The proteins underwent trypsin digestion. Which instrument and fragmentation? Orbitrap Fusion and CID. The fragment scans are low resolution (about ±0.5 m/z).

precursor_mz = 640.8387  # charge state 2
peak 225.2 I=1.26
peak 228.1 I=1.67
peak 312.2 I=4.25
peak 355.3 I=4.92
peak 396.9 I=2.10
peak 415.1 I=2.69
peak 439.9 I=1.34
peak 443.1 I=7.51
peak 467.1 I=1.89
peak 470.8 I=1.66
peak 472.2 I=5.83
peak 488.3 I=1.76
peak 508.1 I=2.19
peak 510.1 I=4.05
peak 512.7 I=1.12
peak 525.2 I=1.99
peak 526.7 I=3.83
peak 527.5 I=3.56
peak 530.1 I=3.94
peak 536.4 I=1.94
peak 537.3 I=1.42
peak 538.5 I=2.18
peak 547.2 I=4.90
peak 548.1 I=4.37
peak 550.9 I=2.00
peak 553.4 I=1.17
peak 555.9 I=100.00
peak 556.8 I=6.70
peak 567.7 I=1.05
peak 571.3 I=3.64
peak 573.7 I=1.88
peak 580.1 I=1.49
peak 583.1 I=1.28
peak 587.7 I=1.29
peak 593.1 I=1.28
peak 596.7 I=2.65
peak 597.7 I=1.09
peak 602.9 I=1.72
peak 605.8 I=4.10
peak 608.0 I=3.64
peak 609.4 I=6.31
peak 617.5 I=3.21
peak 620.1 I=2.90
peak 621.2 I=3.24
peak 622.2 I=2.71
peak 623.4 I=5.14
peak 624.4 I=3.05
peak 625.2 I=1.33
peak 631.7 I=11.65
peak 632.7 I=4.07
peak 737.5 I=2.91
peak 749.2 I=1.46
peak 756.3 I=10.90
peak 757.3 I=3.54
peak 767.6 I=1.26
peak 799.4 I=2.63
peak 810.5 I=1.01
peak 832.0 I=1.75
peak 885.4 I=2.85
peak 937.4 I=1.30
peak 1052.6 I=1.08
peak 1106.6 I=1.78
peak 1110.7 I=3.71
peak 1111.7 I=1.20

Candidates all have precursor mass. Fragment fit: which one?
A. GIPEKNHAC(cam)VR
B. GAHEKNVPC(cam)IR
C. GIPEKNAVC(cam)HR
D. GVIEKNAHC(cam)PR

C, GIPEKNAVC(cam)HR.

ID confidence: confident, 99%
Assigned peaks: 555.9 = y9++, 631.7 = p-H2O++, 756.3 = y6, 472.2 = y3, 312.2 = y2, 571.3 = y4, 757.3 = y6 isotope